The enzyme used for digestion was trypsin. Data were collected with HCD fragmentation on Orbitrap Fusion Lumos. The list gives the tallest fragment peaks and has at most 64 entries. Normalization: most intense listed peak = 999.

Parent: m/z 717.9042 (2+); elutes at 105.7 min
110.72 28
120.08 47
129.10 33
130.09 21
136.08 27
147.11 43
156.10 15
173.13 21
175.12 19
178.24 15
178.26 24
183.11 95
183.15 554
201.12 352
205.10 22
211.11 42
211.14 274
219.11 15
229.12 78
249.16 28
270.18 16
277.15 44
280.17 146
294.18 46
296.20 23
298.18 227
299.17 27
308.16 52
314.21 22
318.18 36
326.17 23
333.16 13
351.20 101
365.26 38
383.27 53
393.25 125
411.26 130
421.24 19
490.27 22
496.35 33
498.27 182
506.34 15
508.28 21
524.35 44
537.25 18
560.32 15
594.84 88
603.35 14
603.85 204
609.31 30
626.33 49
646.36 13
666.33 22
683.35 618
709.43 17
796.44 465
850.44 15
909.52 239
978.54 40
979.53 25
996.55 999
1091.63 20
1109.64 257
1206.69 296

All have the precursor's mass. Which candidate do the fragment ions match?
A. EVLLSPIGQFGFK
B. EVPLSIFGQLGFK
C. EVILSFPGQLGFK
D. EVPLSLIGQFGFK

D
Matched b and y fragment ions: 10 for A, 11 for B, 6 for C and 14 for D.

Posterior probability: 99%
Peak assignments: 120.08 [imm(F)] | 129.10 [y1-H2O] | 130.09 [y1-NH3] | 147.11 [y1] | 183.15 [internal-PL-CO] | 201.12 [a2] | 205.10 [internal-FG] | 211.11 [b2-H2O] | 211.14 [internal-PL] | 229.12 [b2] | 277.15 [y2-NH3] | 294.18 [y2] | 296.20 [internal-LSL-H2O] | 298.18 [a3] | 299.17 [internal-IGQ] | 308.16 [b3-H2O] | 314.21 [internal-LSL] | 326.17 [b3] | 333.16 [internal-GQF] | 351.20 [y3] | 411.26 [internal-PLSL] | 421.24 [b4-H2O] | 490.27 [y9-NH3 2+] | 498.27 [y4] | 508.28 [b5-H2O] | 524.35 [internal-PLSLI] | 594.84 [y11-H2O 2+] | 603.85 [y11 2+] | 609.31 [y5-NH3] | 626.33 [y5] | 666.33 [y6-NH3] | 683.35 [y6] | 796.44 [y7] | 909.52 [y8] | 978.54 [y9-H2O] | 979.53 [y9-NH3] | 996.55 [y9] | 1091.63 [y10-H2O] | 1109.64 [y10] | 1206.69 [y11]